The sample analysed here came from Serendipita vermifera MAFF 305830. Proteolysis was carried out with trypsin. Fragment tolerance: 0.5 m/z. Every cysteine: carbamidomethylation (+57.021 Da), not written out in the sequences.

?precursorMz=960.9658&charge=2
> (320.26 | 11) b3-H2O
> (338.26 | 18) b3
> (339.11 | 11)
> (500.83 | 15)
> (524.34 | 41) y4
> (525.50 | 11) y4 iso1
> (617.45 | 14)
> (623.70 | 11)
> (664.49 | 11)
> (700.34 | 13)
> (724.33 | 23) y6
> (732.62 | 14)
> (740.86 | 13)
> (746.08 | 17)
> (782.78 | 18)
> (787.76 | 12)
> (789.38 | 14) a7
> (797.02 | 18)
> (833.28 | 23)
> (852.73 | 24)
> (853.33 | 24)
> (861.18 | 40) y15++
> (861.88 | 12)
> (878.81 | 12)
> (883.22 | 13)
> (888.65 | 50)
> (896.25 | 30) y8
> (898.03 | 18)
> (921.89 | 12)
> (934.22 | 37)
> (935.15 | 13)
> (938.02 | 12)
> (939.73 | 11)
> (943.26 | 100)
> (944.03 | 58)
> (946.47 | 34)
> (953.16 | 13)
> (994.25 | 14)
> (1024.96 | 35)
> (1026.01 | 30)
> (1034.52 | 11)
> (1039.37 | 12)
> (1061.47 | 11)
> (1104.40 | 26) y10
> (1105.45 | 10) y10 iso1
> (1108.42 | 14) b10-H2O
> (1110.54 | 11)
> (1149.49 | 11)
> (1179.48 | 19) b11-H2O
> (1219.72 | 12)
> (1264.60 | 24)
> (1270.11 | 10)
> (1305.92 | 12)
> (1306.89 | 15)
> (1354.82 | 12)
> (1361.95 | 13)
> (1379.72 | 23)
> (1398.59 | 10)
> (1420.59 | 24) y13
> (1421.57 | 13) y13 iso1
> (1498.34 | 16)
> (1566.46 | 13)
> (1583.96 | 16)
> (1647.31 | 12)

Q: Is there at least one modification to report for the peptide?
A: Modifications to report: none.

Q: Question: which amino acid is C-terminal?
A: That is lysine (K).

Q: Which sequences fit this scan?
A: SIHYDSNAHTATVTFEK
Certainty: 99%
Next best: none